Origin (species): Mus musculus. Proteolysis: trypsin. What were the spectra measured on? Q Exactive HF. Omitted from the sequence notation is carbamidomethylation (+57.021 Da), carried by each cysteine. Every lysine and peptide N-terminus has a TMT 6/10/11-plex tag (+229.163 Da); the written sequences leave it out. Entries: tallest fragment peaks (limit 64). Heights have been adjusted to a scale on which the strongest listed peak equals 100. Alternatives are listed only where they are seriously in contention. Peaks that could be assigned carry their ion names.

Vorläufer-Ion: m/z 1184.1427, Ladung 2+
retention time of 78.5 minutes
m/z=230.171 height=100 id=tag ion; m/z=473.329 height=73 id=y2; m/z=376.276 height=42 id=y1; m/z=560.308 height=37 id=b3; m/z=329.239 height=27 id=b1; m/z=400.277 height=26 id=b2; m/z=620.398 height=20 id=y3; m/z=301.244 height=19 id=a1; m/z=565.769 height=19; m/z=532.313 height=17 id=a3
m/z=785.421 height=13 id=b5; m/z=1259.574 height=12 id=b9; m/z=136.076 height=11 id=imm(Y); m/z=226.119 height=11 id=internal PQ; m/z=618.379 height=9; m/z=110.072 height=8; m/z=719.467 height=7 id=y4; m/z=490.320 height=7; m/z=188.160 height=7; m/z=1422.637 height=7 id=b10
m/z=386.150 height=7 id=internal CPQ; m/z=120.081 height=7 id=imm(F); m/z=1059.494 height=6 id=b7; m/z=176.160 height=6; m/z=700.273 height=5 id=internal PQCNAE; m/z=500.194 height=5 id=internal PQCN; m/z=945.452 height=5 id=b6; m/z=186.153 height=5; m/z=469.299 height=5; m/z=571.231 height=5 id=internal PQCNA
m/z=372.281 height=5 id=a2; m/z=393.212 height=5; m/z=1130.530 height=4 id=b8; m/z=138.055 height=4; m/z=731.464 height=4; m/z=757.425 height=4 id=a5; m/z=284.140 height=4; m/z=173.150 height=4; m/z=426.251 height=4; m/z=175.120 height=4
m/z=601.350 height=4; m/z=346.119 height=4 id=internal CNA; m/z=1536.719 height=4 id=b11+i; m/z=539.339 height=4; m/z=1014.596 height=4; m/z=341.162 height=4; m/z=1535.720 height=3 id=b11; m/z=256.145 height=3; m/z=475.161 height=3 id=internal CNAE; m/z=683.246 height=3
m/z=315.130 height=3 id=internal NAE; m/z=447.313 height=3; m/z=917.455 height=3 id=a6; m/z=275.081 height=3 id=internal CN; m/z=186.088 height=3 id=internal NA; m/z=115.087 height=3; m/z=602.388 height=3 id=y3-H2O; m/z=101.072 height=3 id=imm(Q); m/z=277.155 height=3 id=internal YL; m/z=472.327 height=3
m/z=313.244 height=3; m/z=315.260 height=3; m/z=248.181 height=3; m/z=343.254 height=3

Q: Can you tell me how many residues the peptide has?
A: Number of residues: 16.

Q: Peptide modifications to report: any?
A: No, there is none to report.

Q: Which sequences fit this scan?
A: VACPQCNAEYLIVFPK
Estimated confidence: 99%

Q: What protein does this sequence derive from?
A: E3 ubiquitin-protein ligase MARCHF5 (Marchf5, Q3KNM2), residues 63 to 78.

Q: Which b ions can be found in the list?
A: b1, b2, b3, b5, b6, b7, b8, b9, b10 and b11.

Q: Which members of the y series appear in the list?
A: y1, y2, y3 and y4.

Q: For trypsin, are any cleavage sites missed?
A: No.